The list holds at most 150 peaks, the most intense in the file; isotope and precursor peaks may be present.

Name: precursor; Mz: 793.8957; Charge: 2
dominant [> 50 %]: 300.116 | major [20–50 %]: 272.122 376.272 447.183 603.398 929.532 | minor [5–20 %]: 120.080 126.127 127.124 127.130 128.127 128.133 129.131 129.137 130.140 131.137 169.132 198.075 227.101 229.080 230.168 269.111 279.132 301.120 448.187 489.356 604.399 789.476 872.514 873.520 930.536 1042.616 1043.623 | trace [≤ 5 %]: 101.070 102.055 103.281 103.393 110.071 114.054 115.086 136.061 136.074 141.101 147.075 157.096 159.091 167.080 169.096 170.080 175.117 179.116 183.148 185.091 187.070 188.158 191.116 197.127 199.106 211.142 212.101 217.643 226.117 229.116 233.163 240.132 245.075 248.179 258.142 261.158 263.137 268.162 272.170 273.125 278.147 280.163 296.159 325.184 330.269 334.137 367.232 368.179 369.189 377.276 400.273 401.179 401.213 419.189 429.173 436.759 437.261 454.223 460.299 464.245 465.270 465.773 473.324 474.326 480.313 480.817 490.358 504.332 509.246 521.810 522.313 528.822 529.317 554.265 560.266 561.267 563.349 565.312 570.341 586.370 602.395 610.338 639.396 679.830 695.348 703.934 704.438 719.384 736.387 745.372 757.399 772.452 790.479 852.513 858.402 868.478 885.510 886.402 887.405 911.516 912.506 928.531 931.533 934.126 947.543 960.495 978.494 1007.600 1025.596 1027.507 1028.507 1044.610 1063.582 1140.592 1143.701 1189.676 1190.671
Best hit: (+42.01)-ADAFIGT(+79.97)WNLK(+229.16)
Confidence: 99%
Not ruled out: none
Modified residues: acetylation on the N-terminus, phosphorylation on T7 and a TMT 6/10/11-plex tag on K11
Precursor error: +1.5 ppm
Share of listed intensity explained: 75%
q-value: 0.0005
Protein match: Fatty acid-binding protein 3, muscle and heart (fabp3, Q8UVG7)
Taxon: Danio rerio
Observed mass: 1585.777 Da
Residues the ladder does not order: G6-T7
Ions assigned: 376.272 is y1; 489.356 is y2; 603.398 is y3; 789.476 is y4; 1027.507 is y6; 1140.592 is y7; 114.054 is b1; 229.080 is b2; 300.116 is b3; 447.183 is b4; 560.266 is b5; 586.370 is y3-NH3; 772.452 is y4-NH3; 872.514 is y5-H3PO4; 436.759 is y5-H3PO4^2+; 929.532 is y6-H3PO4; 465.270 is y6-H3PO4^2+; 1042.616 is y7-H3PO4; 521.810 is y7-H3PO4^2+; 1189.676 is y8-H3PO4; 429.173 is b4-H2O; 886.402 is b8-H3PO4; 272.122 is a3; 419.189 is a4; 187.070 is int. DA; 233.163 is int. FI-CO; 261.158 is int. FI; 334.137 is int. DAF; 120.080 is imm(F); 159.091 is imm(W); 230.168 is cleaved tag; 126.127 is reporter; 127.124 is reporter; 127.130 is reporter; 128.127 is reporter; 128.133 is reporter; 129.131 is reporter; 129.137 is reporter; 130.140 is reporter; 131.137 is reporter; 273.125 is a3 isotope; 301.120 is b3 isotope; 377.276 is y1 isotope; 437.261 is y5-H3PO4^2+ isotope; 448.187 is b4 isotope; 465.773 is y6-H3PO4^2+ isotope; 490.358 is y2 isotope; 522.313 is y7-H3PO4^2+ isotope; 561.267 is b5 isotope; 604.399 is y3 isotope; 790.479 is y4 isotope; 873.520 is y5-H3PO4 isotope; 930.536 is y6-H3PO4 isotope; 931.533 is y6-H3PO4 2nd isotope; 1028.507 is y6 isotope; 1043.623 is y7-H3PO4 isotope; 1190.671 is y8-H3PO4 isotope

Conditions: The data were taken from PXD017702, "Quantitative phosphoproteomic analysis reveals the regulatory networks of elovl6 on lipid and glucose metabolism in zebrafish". Organism: Danio rerio. Conditions of this sample: material: liver; extract: IMAC phosphopeptide enrichment; tmt mix: wild type and elovl6 knockout livers. Cleavage enzyme: trypsin. Fragment spectra were generated by HCD and measured on Q Exactive Plus.